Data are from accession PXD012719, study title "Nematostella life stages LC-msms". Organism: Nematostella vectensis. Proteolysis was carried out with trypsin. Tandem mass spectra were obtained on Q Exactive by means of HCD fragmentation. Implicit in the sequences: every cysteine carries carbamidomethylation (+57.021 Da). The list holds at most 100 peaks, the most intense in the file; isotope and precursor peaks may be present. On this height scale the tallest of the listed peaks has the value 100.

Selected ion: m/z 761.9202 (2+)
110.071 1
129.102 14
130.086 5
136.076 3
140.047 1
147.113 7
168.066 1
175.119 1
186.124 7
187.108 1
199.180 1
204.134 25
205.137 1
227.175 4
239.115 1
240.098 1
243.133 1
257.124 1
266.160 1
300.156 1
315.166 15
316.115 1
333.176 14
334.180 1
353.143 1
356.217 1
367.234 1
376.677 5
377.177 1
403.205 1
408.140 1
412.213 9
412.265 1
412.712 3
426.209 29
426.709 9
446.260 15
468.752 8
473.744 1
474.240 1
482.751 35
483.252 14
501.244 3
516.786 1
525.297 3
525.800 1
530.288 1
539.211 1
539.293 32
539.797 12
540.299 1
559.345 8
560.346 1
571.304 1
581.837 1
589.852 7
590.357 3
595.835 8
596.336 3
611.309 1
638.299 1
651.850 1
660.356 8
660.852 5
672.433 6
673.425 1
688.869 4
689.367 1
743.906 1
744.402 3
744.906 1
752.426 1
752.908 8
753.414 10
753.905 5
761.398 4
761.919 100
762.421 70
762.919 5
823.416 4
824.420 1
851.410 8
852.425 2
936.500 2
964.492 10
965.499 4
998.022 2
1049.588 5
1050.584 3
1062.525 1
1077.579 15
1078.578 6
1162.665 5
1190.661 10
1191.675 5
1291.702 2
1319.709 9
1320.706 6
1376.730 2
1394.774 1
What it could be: {"AGTDRHNVLLLEGK": "almost certain"}
Modifications: none; Molecular formula: C65H111N21O21; Theoretical neutral mass: 1521.8263 Da; Explained intensity: 90%; Protein match: Protein DD3-3 (NEMVEDRAFT_v1g100529, A7S197); Measured neutral mass: 1521.826 Da
Ions assigned: [(147.113, "y1"), (204.134, "y2"), (333.176, "y3"), (446.260, "y4"), (559.345, "y5"), (672.433, "y6"), (589.852, "y10++"), (1394.774, "y12"), (501.244, "b5"), (638.299, "b6"), (376.677, "b7++"), (851.410, "b8"), (426.209, "b8++"), (964.492, "b9"), (482.751, "b9++"), (1077.579, "b10"), (539.293, "b10++"), (1190.661, "b11"), (595.835, "b11++"), (1319.709, "b12"), (660.356, "b12++"), (1376.730, "b13"), (688.869, "b13++"), (129.102, "y1-H2O"), (130.086, "y1-NH3"), (186.124, "y2-H2O"), (187.108, "y2-NH3"), (315.166, "y3-H2O"), (473.744, "b9-H2O++"), (474.240, "b9-NH3++"), (530.288, "b10-H2O++"), (651.850, "b12-NH3++"), (823.416, "a8"), (936.500, "a9"), (1049.588, "a10"), (1162.665, "a11"), (752.908, "precursor-H2O++"), (753.414, "precursor-NH3++"), (761.919, "precursor++"), (199.180, "int. LL-CO"), (227.175, "int. LL"), (243.133, "int. LE"), (300.156, "int. LEG"), (356.217, "int. LLE"), (110.071, "imm(H)"), (205.137, "y2 M+1"), (334.180, "y3 M+1"), (377.177, "b7++ M+1"), (426.709, "b8++ M+1"), (483.252, "b9++ M+1"), (539.797, "b10++ M+1"), (540.299, "b10++ M+2"), (560.346, "y5 M+1"), (590.357, "y10++ M+1"), (596.336, "b11++ M+1"), (660.852, "b12++ M+1"), (689.367, "b13++ M+1"), (762.421, "precursor++ M+1"), (762.919, "precursor++ M+2"), (824.420, "a8 M+1"), (965.499, "b9 M+1"), (1050.584, "a10 M+1"), (1078.578, "b10 M+1"), (1191.675, "b11 M+1"), (1320.706, "b12 M+1")]